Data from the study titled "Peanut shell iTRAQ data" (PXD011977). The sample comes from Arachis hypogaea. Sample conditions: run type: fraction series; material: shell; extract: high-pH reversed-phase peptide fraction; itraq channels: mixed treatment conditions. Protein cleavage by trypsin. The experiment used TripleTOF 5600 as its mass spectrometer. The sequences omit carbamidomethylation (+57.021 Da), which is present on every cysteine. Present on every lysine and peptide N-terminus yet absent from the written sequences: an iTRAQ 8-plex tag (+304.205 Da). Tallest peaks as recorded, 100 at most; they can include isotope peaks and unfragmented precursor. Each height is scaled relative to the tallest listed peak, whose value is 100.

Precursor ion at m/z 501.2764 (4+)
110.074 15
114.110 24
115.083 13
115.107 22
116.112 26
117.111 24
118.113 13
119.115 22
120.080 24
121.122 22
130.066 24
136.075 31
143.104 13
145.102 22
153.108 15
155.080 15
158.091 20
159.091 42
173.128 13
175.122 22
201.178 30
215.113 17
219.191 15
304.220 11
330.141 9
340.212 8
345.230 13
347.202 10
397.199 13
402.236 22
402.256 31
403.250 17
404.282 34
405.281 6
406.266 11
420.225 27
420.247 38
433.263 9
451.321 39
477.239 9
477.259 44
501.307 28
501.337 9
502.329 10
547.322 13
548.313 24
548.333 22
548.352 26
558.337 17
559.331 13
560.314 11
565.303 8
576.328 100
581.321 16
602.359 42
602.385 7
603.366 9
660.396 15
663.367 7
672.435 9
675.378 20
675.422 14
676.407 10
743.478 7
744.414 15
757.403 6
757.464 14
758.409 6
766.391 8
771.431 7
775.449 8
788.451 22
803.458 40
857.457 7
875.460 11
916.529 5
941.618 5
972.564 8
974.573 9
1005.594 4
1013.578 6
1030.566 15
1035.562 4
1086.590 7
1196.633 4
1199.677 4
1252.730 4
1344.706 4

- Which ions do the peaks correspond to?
  175.122 -> y1 +R, 345.230 -> y3 +LG, 402.256 -> y4 +G, 602.359 -> y6 +TV, 788.451 -> y7 +W, 875.460 -> y8 +S, 972.564 -> y9 +P, 1086.590 -> y11 +GG, 1199.677 -> y12 +L, 420.247 -> b1 +D, 477.259 -> b2 +G, 576.328 -> b3 +V, 675.378 -> b4 +V, 803.458 -> b5 +Q, 916.529 -> b6 +L, 1030.566 -> b8 +GG, 158.091 -> y1-NH3, 215.113 -> y2-NH3, 771.431 -> y7-NH3, 857.457 -> y8-H2O, 558.337 -> b3-H2O, 1013.578 -> b8-NH3, 1196.633 -> b10-H2O, 548.333 -> a3, 155.080 -> internal-GP, 159.091 -> W immonium, 114.110 -> tag reporter, 115.107 -> tag reporter, 116.112 -> tag reporter, 117.111 -> tag reporter, 118.113 -> tag reporter, 119.115 -> tag reporter, 121.122 -> tag reporter, 559.331 -> b3-H2O iso1, 603.366 -> y6 iso1

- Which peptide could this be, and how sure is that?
  1. DGVVQLGGPSWTVGLGR [very high]

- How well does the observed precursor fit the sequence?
  By calculation the m/z is 501.2810, which means an error of -9.2 ppm.

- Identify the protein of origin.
  Peroxidase (Ahy_A08g039956, A0A445BYE3), residues 136 to 152; it is shared, with other genes numbering 1.